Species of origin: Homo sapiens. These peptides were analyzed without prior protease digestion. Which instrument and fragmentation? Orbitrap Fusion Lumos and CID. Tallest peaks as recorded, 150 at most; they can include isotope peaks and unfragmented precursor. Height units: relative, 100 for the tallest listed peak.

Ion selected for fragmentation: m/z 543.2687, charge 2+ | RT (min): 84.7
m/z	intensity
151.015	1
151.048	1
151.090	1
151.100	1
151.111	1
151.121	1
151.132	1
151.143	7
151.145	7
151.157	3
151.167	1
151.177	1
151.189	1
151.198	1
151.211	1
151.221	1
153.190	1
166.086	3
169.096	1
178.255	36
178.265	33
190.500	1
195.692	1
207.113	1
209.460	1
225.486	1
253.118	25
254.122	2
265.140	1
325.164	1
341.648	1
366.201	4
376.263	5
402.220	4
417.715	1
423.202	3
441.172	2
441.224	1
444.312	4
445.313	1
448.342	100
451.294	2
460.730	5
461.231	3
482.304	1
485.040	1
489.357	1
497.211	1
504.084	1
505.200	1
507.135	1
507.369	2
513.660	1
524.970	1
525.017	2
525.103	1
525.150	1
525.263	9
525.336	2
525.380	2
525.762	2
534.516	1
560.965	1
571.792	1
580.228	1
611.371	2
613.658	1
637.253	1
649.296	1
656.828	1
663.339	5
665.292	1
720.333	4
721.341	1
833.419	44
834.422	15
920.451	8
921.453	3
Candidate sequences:
  QFFPEAISF (almost certain, 99%)
Modified residues: none
Formula: C54H72N10O14
Calculated monoisotopic mass: 1084.5229 Da
Bonds covered: 5 of 8
Peak assignments: 166.086 is y1, 253.118 is y2, 366.201 is y3, 663.339 is y6, 423.202 is b3, 649.296 is b5, 720.333 is b6, 833.419 is b7, 920.451 is b8, 254.122 is y2 M+1, 721.341 is b6 M+1, 834.422 is b7 M+1, 921.453 is b8 M+1